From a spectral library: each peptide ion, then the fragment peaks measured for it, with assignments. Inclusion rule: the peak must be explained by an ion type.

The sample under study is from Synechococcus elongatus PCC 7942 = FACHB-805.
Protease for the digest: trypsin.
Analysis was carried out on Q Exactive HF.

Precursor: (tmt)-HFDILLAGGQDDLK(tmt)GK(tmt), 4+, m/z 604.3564
110.072 7 Imm-H
120.081 25 Imm-F
157.134 5 int(LA-CO)
158.092 4 int(GQ-CO)
185.129 5 int(LA)
186.087 4 int(GQ)
216.098 4 int(QD-CO)
230.170 56 tag ion
244.093 4 int(QD)
263.103 5 int(FD)
315.166 76 b3++
339.234 4 a1
367.229 20 b1
371.708 32 b4++
376.276 14 y1
395.781 13 y3++
428.249 10 b5++
433.297 21 y2
452.323 33 y4++
509.837 21 y5++
514.298 6 b2
567.350 16 y6++
629.324 100 b3
631.378 4 y7++
659.890 13 y8++
688.401 51 y9++
714.413 5 a4
723.919 40 y10++
742.408 58 b4
780.462 14 y11++
827.495 4 a5
855.492 35 b5
Posterior probability: 99%

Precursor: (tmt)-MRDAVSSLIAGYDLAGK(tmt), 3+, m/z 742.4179
136.076 54 Imm-Y
157.134 6 int(IA-CO)
185.129 8 int(IA)
193.097 11 int(GY-CO)
201.124 11 int(SL)
221.092 7 int(GY)
230.170 73 tag ion
279.098 12 int(YD)
316.673 16 b3++
336.119 17 int(GYD)
376.276 33 y1
407.156 10 int(AGYD)
433.297 99 y2
445.242 9 b6++
479.753 22 b7-H2O++
488.758 56 b7++
504.334 100 y3
536.295 21 b8-H2O++
545.300 80 b8++
601.842 42 b9++
617.419 51 y4
632.340 7 b3
637.361 25 b10++
665.871 21 b11++
686.349 8 b4-NH3
732.445 38 y5
785.418 5 b5-NH3
804.917 24 b13++
895.509 13 y6
948.514 10 a7
952.530 32 y7
958.498 11 b7-H2O
976.509 25 b7
1023.568 27 y8
1061.598 39 a8
1072.570 5 b8-NH3
1089.593 39 b8
1174.682 15 a9
1202.677 10 b9
1302.741 5 a11
1330.739 11 b11
1608.827 5 b13
Posterior probability: 99%

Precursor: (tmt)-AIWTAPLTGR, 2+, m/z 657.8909
112.087 9 Imm-R-NH3
158.093 15 y1-NH3
159.092 9 Imm-W
175.119 44 y1
215.114 5 y2-NH3
230.170 100 tag ion
232.141 5 y2
273.212 20 a1
301.207 44 b1
312.192 6 int(PLT)
316.162 9 y3-NH3
386.297 10 a2
414.291 25 b2
526.297 8 y5-NH3
543.325 12 y5
600.371 9 b3
614.363 7 y6
683.408 6 b4-H2O
701.418 15 b4
715.411 11 y7
754.444 5 b5-H2O
772.456 19 b5
901.490 19 y8
1014.574 11 y9
Posterior probability: 99%

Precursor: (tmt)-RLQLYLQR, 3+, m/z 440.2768
112.087 26 Imm-R-NH3
136.076 71 Imm-Y
158.093 27 y1-NH3
175.119 100 y1
193.639 10 b1++
230.170 82 tag ion
286.151 15 y2-NH3
303.177 15 y2
305.698 12 b3-NH3++
314.211 18 b3++
370.752 20 b4++
416.261 41 y3
452.284 44 b5++
482.329 33 b2-NH3
499.353 16 b2
508.827 13 b6++
579.325 47 y4
610.388 30 b3-NH3
692.410 22 y5
723.471 10 b4-NH3
903.561 15 b5
Posterior probability: 99%

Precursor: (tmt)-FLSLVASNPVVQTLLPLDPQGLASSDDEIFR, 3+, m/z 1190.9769
120.081 6 Imm-F
169.134 40 int(PV-CO)
175.119 17 y1
183.149 13 int(LP-CO)
197.129 33 int(PV)
211.144 7 int(LP)
212.103 27 int(NP)
213.087 9 int(DP)
226.119 12 int(PQ)
228.134 9 int(VQ)
230.114 12 int(QT)
230.170 11 tag ion
255.109 6 int(ASN-H2O)
273.119 6 int(ASN)
283.140 9 int(PQG)
296.197 17 int(PVV)
311.171 33 int(NPV)
322.187 8 y2
326.171 26 int(PLD)
329.182 9 int(VQT)
377.239 8 b1
396.224 6 int(PQGL)
424.255 10 int(PVVQ)
435.272 10 y3
490.323 11 b2
564.314 30 y4
577.355 16 b3
672.428 6 b4-H2O
679.341 25 y5
690.439 45 b4
789.507 63 b5
860.544 42 b6
881.399 6 y7
929.566 15 b7-H2O
947.576 31 b7
968.432 15 y8
1033.625 10 a8
1039.469 18 y9
1043.609 37 b8-H2O
1061.619 85 b8
1209.575 15 y11
1257.741 23 b10
1356.810 12 b11
1416.677 6 y13-H2O
1417.673 7 y13-H2O isotope
1434.686 100 y13
1759.852 26 y16
Posterior probability: 99%

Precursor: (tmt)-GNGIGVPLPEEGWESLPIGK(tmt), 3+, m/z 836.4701
159.092 37 Imm-W
230.170 74 tag ion
322.221 8 y4++
356.145 18 int(PEE)
376.276 42 y1
413.167 12 int(PEEG)
433.297 48 y2
458.258 7 b3
543.346 7 a4
546.382 20 y3
571.341 14 b4
628.362 36 b5
643.434 100 y4
699.435 24 a6
727.430 67 b6
728.289 5 int(PEEGWE)
756.521 5 y5
824.483 5 b7
843.552 9 y6
909.572 11 a8
937.567 38 b8
1349.728 7 b12
Posterior probability: 99%